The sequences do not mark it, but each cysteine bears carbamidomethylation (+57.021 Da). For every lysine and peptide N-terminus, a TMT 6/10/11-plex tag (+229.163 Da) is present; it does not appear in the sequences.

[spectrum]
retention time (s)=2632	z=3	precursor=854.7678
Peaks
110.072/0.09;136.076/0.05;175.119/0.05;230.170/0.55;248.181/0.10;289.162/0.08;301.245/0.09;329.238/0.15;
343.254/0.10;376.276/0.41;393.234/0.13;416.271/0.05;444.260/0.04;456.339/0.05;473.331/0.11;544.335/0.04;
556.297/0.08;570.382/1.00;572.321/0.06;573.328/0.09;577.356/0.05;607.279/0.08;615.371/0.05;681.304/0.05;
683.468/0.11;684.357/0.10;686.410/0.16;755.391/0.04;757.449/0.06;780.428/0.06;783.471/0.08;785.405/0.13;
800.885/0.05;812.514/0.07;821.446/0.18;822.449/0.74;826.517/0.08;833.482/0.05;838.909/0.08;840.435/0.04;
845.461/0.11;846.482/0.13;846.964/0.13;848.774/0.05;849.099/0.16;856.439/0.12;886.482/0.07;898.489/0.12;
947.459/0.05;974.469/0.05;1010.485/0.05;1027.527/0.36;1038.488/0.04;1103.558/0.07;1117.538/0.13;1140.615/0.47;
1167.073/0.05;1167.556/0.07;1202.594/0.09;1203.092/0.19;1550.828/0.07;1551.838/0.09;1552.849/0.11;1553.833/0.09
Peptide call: none found

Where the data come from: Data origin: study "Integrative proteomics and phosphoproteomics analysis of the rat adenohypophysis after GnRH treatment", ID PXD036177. The sample was prepared from Rattus norvegicus. Sample details: material: adenohypophysis; multiplexed conditions: negative control and GnRH (gonadorelin) treated. Proteins were digested with trypsin. Which instrument and fragmentation? Q Exactive HF and HCD.